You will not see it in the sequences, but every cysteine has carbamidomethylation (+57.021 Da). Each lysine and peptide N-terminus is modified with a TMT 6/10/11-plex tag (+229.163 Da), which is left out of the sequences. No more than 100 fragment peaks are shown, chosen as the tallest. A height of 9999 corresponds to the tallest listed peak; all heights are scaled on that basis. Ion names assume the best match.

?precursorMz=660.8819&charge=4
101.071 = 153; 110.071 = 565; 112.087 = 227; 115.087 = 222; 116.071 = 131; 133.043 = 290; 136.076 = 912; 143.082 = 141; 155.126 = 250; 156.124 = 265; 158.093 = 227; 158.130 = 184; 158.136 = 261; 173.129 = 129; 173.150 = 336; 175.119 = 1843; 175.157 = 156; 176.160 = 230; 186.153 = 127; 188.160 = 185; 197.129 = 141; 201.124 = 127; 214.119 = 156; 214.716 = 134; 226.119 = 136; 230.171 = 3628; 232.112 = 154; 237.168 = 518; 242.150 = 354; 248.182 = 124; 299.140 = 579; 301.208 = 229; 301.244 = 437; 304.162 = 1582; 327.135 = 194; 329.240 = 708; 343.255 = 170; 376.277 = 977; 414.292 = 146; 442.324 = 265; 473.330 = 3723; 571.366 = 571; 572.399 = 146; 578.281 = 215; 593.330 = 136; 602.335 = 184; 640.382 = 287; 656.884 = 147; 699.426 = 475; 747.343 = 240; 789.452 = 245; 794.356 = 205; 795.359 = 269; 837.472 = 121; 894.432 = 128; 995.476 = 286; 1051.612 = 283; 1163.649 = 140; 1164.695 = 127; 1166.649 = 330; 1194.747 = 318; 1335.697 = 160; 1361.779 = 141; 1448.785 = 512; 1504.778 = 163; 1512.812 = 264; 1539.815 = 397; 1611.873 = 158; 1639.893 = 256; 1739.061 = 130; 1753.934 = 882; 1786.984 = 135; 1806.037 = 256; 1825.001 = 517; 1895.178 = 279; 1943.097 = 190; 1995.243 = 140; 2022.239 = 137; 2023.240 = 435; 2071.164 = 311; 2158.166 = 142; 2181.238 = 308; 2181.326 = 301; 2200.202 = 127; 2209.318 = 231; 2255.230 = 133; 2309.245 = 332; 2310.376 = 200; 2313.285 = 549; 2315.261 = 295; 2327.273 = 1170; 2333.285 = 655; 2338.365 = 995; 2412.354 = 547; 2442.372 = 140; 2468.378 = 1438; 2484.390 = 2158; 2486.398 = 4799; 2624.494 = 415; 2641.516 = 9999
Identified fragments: 101.071 = imm. Q; 110.071 = imm. H; 112.087 = imm. R-NH3; 158.093 = y1-NH3; 175.119 = y1; 230.171 = tag ion; 301.244 = a1; 304.162 = y2; 329.240 = b1; 442.324 = b2; 571.366 = b3; 699.426 = b4; 747.343 = y5; 2022.239 = b11
Best match: VLEQHKLTKEQWEER
Confidence: 90%
Molecular formula: C110[13C]12H197N28[15N]3O33
Error: -0.7 ppm
Explained intensity: 20%
Bond coverage: 8 of 14
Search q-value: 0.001
Protein's organism: Homo sapiens

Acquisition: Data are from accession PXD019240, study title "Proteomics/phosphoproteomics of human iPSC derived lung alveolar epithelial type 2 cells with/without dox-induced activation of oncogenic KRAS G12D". Sample organism: Homo sapiens. Recorded for this sample: strain: iPSC line with NKX2-1 GFP and SFTPC tdTomato reporters; material: iPSC-derived alveolar epithelial type 2 cells; genotype: doxycycline-inducible KRAS G12D in AAVS1; extract: whole proteome; tmt mix: doxycycline vs vehicle. Proteolysis: trypsin. The measurements were made on Q Exactive HF-X. Note that fragments of known charge are reported as if singly charged.